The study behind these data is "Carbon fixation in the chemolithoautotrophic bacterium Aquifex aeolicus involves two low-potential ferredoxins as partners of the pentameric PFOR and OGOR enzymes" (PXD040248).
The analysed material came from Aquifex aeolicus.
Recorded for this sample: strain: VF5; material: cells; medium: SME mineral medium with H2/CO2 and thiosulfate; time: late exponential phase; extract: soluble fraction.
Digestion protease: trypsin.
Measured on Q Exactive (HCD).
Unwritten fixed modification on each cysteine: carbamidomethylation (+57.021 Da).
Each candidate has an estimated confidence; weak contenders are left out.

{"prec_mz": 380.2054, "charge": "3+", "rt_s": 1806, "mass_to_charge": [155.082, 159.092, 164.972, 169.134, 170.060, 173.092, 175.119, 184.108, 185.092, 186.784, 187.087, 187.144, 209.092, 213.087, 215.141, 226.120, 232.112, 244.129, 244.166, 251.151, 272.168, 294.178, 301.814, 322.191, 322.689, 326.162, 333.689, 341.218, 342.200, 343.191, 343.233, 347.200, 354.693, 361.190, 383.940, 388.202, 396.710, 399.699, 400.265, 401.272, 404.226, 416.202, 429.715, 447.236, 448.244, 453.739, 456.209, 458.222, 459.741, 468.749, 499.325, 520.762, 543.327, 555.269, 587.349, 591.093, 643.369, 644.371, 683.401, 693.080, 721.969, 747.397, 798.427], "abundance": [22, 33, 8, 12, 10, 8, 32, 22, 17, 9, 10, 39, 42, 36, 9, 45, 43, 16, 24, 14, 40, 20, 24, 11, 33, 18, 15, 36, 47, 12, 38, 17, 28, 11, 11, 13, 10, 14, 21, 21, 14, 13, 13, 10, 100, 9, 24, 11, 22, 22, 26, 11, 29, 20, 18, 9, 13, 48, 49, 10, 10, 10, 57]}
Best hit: DKPDWRPPK
Assignment confidence: almost certain, 99%
Elemental formula: C52H79N15O14; Monoisotopic mass: 1137.5931 Da; Measured neutral mass: 1137.594 Da
Ions assigned: 448.244: y(7)(2+); 798.427: y(6); 683.401: y(5); 342.200: y(5)(2+); 226.120: b(2)-H2O; 341.218: y(3); 159.092: imm W; 456.209: b(4); 244.166: y(2); 555.269: internal PDWR; 244.129: b(2); 333.689: y(5)-NH3(2+); 399.699: b(6)(2+)